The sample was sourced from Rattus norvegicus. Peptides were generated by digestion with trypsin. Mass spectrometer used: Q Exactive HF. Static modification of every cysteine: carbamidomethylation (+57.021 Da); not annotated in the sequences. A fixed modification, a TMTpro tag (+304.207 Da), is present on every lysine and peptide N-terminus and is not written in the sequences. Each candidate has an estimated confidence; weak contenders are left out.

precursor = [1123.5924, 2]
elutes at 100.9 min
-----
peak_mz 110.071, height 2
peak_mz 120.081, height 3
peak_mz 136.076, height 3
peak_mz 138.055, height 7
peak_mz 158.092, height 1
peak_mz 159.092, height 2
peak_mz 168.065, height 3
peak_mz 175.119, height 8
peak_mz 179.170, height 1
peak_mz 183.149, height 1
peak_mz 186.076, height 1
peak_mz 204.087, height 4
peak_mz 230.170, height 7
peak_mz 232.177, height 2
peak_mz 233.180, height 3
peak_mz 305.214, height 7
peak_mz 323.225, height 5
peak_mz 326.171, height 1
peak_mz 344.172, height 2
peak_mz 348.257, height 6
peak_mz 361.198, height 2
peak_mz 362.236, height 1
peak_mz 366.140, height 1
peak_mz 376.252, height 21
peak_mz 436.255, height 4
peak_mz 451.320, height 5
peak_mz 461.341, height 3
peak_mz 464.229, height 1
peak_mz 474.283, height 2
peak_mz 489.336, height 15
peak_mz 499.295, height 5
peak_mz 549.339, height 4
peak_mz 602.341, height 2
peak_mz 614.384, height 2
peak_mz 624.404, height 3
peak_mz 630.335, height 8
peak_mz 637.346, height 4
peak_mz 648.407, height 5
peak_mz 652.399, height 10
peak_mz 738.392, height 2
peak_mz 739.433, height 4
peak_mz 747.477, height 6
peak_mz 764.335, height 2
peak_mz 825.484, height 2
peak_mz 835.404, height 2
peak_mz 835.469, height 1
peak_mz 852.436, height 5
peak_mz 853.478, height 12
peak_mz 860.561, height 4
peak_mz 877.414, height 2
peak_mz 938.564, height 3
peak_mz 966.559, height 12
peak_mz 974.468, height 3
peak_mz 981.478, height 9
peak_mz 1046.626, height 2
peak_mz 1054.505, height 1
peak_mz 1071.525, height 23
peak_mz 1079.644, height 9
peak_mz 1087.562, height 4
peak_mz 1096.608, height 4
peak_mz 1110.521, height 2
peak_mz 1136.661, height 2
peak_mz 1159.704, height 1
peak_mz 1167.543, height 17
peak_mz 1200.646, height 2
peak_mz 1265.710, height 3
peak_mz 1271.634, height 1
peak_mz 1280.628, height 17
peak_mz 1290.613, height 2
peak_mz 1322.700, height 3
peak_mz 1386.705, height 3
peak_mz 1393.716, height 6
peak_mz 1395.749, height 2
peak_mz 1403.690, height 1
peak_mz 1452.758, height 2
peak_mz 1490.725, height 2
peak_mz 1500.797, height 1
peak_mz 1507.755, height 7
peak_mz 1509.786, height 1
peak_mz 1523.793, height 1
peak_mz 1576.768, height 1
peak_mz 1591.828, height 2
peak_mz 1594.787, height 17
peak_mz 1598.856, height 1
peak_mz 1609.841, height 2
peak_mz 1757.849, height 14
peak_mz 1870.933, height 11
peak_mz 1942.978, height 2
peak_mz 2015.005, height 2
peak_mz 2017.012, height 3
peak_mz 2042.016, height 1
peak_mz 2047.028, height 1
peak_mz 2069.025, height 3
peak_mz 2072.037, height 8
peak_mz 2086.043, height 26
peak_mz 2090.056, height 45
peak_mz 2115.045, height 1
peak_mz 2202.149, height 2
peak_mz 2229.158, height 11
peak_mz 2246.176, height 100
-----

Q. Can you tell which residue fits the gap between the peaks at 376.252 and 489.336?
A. The peaks are 113.084 apart, matching leucine or isoleucine (L/I) with residue mass 113.084.

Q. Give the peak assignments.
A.
- y1, 175.12
- y2, 361.20
- y3, 474.28
- y4, 637.35
- y5, 738.39
- y6, 852.44
- y7, 981.48
- y8, 1110.52
- y9, 1167.54
- y10, 1280.63
- y11, 1393.72
- y12, 1507.76
- y13, 1594.79
- y14, 1757.85
- y15, 1870.93
- b1, 376.25
- b2, 489.34
- b3, 652.40
- b4, 739.43
- b5, 853.48
- b6, 966.56
- b7, 1079.64
- b8, 1136.66
- b9, 1265.71
- b12, 1609.84
- y1-NH3, 158.09
- y2-NH3, 344.17
- y6-NH3, 835.40
- y12-NH3, 1490.73
- y13-H2O, 1576.77
- b5-H2O, 835.47
- b12-H2O, 1591.83
- a1, 348.26
- a2, 461.34
- a3, 624.40
- a5, 825.48
- a6, 938.56
- precursor, 2246.18
- Y immonium, 136.08
- W immonium, 159.09
- cleaved tag, 305.21

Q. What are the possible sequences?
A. ALYSNILGEENTYLWR - near certain

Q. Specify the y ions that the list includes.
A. y1, y2, y3, y4, y5, y6, y7, y8, y9, y10, y11, y12, y13, y14 and y15.